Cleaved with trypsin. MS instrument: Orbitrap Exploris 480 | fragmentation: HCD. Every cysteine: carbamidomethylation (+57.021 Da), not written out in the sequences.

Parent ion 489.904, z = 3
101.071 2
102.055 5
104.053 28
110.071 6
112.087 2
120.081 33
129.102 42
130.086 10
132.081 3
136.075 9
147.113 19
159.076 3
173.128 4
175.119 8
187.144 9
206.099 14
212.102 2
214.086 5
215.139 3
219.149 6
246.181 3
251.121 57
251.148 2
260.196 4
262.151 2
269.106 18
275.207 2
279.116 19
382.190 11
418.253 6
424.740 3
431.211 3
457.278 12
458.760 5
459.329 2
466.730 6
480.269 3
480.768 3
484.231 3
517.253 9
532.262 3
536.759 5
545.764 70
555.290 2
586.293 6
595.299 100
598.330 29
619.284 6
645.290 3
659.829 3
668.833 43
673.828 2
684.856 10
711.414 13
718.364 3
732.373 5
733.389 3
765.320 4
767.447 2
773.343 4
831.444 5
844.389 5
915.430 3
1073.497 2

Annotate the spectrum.
595.299 is y11(2+); 545.764 is y10(2+); 251.121 is a2; 668.833 is y12(2+); 120.081 is imm(F); 104.053 is imm(M); 279.116 is b2; 517.253 is y9(2+); 175.119 is y1; 418.253 is y3; 586.293 is y11-H2O(2+); 466.730 is y8(2+); 102.055 is imm(E); 536.759 is y10-H2O(2+); 844.389 is y7-NH3; 159.076 is internal-GT; 431.211 is y7(2+); 645.290 is y5-NH3; 915.430 is y8-NH3; 484.231 is precursor-NH3(3+); 659.829 is y12-H2O(2+); 112.087 is imm(R-NH3); 1073.497 is y10-NH3; 101.071 is imm(Q); 262.151 is y2

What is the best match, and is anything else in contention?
{"MFVGTAAQEDRSR": "high"}

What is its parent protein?
Phosphoserine aminotransferase (serC, A0A139L7C4, Bacteroides intestinalis), residues 277 to 289.

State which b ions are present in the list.
b2.

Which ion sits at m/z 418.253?
At m/z 418.253: y3, corresponding to the last 3 residues (RSR), charge 1+.

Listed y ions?
y1, y2, y3, y7, y8, y9, y10, y11 and y12.